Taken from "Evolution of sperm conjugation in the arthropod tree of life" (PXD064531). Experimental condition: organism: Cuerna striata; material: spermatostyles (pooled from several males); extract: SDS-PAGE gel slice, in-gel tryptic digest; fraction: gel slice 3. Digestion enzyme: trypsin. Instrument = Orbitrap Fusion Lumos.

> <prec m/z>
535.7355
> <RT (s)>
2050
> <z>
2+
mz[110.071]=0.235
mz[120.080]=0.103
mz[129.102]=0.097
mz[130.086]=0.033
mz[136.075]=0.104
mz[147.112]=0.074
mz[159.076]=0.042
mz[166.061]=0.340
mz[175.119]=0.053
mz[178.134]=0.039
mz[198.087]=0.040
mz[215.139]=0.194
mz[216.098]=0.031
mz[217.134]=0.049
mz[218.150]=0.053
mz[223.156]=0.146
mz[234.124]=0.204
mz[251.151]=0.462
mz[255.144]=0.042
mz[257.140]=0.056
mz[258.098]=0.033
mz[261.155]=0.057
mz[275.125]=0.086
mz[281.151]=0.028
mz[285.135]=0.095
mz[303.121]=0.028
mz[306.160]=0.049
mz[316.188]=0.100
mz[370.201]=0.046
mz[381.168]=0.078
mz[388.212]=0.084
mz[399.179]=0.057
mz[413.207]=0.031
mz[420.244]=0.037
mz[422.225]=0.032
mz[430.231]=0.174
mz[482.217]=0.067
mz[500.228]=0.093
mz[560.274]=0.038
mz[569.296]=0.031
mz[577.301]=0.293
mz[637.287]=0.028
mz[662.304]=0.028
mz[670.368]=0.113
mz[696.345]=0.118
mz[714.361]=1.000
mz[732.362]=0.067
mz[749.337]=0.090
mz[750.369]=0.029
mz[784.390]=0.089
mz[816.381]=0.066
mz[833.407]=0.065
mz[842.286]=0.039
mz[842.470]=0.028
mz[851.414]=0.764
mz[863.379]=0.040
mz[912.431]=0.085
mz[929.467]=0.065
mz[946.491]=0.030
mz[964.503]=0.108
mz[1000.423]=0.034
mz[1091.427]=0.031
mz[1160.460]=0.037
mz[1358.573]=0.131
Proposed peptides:
1) SAYSVDGDEK: probable, 90%
Elemental formula: C44H67N11O20; Error: +0.1 ppm; Bonds covered: 4 of 9; Measured neutral mass: 1069.456 Da
Matched peaks: {"147.11": "y1", "662.30": "y6", "749.34": "y7", "159.08": "b2", "129.10": "y1-H2O", "130.09": "y1-NH3", "136.08": "immonium Y"}